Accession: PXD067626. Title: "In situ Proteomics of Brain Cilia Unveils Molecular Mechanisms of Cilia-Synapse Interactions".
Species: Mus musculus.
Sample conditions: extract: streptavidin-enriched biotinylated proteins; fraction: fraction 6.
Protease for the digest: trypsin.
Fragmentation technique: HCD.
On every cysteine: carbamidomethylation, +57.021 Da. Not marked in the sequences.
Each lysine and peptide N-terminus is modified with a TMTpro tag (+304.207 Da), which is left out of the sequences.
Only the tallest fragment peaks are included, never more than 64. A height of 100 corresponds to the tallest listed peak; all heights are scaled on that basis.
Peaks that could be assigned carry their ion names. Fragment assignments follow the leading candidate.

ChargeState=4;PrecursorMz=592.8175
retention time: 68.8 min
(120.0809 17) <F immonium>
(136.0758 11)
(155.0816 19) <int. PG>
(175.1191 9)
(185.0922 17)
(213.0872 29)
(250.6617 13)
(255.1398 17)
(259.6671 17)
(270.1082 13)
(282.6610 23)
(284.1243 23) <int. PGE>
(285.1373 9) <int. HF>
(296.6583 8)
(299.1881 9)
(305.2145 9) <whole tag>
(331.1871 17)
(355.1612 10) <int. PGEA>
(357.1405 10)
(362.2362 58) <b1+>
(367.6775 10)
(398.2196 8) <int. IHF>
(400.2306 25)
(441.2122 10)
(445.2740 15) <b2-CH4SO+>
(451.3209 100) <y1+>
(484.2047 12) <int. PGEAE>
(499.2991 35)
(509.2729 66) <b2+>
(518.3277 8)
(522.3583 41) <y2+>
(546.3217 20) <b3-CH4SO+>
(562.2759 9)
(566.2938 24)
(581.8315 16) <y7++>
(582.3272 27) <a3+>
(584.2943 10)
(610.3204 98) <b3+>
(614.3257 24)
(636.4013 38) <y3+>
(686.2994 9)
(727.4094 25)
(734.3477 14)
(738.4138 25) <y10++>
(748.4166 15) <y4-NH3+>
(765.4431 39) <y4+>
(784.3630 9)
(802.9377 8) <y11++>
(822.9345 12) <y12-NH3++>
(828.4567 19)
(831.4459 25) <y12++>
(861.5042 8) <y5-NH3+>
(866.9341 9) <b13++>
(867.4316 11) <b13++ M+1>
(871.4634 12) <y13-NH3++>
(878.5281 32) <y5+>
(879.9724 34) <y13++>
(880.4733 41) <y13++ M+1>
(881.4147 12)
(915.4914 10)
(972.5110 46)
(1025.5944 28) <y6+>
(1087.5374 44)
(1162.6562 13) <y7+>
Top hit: GM[+15.9949]TPGEAEIHFLENAK, 99%
Theoretical neutral mass: 2367.2390 Da
Mass error: +0.8 ppm
Explained intensity: 63%
Bonds covered: 13 of 15
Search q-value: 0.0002